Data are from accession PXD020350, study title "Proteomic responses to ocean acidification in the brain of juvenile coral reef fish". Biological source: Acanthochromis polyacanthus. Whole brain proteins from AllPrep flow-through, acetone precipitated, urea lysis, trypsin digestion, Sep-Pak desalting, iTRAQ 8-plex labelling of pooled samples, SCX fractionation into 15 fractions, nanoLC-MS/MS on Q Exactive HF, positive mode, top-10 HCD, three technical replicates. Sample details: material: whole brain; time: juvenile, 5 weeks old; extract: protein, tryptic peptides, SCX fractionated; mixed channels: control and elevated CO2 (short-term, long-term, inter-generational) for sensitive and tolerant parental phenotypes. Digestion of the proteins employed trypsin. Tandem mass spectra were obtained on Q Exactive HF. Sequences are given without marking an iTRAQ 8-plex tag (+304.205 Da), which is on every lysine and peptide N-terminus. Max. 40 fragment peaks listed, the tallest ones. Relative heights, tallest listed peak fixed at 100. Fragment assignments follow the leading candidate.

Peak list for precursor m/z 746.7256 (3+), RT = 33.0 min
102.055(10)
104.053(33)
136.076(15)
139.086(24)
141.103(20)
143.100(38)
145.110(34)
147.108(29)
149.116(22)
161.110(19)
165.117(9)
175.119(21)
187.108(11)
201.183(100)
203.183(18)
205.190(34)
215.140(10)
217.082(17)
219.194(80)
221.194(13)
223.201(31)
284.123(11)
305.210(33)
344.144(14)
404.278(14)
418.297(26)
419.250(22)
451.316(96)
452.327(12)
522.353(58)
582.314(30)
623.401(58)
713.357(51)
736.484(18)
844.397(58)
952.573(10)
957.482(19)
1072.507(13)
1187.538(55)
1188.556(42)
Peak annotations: 102.06 [immonium E], 104.05 [immonium M], 136.08 [immonium Y], 187.11 [int(VS)], 215.14 [int(LT)], 217.08 [int(SE)], 305.21 [tag ion], 344.14 [int(IDD)], 419.25 [b1], 451.32 [y1], 522.35 [y2], 582.31 [b2], 623.40 [y3], 713.36 [b3], 736.48 [y4], 844.40 [b4], 957.48 [b5], 1072.51 [b6], 1187.54 [b7]
Assignment: NYMMIDDVSELTAK
Match confidence: 99%
PTMs: only the fixed ones
Elemental formula: C83[13C]14H160N22[15N]2O31S2
Monoisotopic mass: 2237.1533 Da
Share of listed intensity explained: 51%
Backbone bonds with an ion: 11 of 13
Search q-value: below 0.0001
From protein: Bassoon presynaptic cytomatrix protein (BSN, A0A3Q1ESJ5)
Protein's organism: Acanthochromis polyacanthus
Observed mass: 2237.155 Da